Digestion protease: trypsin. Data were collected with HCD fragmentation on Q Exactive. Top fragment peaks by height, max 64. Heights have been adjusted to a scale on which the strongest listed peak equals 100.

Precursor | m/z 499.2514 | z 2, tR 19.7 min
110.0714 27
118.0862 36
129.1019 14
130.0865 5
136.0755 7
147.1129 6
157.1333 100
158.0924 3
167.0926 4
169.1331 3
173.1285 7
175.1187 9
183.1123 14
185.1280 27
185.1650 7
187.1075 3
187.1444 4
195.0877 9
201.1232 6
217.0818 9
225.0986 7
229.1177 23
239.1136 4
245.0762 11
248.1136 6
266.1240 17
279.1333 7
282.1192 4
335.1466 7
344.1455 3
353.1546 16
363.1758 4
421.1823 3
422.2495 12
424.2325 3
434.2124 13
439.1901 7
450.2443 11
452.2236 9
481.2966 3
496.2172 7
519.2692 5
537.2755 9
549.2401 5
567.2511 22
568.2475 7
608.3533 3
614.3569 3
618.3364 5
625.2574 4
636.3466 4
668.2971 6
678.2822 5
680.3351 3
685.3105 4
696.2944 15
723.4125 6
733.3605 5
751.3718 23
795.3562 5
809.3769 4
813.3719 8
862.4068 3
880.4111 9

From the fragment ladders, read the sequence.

Precursor at m/z 499.2514 and 2+, hence neutral mass 996.488 Da.

Take water plus a proton (19.018) as the start and read the y series from the C-terminus:
y1 118.0862: +99.0684 = V
y ion 685.3105: +567.2243 = residues left unassigned
y ion 813.3719: +128.0614 = a gap that may be Q, or A + G (this step gives no order)
Last y -> MH+ (whole peptide): 184.12 = a gap that may be A + L/I (this step gives no order)

In the b series, reading runs from the N-terminus and begins at a proton (1.007):
b2 185.1280: +184.1207 = a gap that may be A + L/I (this step gives no order)
b ion 450.2443: +265.1163 = a gap that may be H + Q (this step gives no order)
b ion 537.2755: +87.0312 = S
b ion 636.3466: +99.0711 = V
b ion 751.3718: +115.0252 = D
b ion 880.4111: +129.0393 = E
Interval from the last b ion to the full peptide (MH+ less H2O): 99.07 = V

Given the precursor mass, the b ion at 450.2443 and the y ion at 685.3105 break bonds that are 137.05 apart: H

Reading, N- to C-terminus: [184.1207 Da][128.0614 Da]HSVDEV (unresolved stretches are given as masses).

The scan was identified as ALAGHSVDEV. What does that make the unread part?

AL weighs 184.121, for the gap of 184.1207.
AG weighs 128.059, for the gap of 128.0614.
The whole peptide comes to 996.488 Da, against 996.488 measured.

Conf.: 0.99
Ions assigned: 110.0714 [Imm-H]; 118.0862 [y1]; 157.1333 [a2]; 167.0926 [int(GH-CO)]; 185.1280 [b2]; 187.1075 [int(SV)]; 195.0877 [int(GH)]; 217.0818 [int(DE-CO)]; 225.0986 [int(HS)]; 229.1177 [y2-H2O]; 245.0762 [int(DE)]; 266.1240 [int(AGH)]; 282.1192 [int(GHS)]; 344.1455 [y3-H2O]; 353.1546 [int(AGHS)]; 422.2495 [a5]; 439.1901 [int(HSVD)]; 450.2443 [b5]; 519.2692 [b6-H2O]; 537.2755 [b6]; 608.3533 [a7]; 618.3364 [b7-H2O]; 636.3466 [b7]; 685.3105 [y6]; 733.3605 [b8-H2O]; 751.3718 [b8]; 795.3562 [y8-H2O]; 813.3719 [y8]; 862.4068 [b9-H2O]; 880.4111 [b9]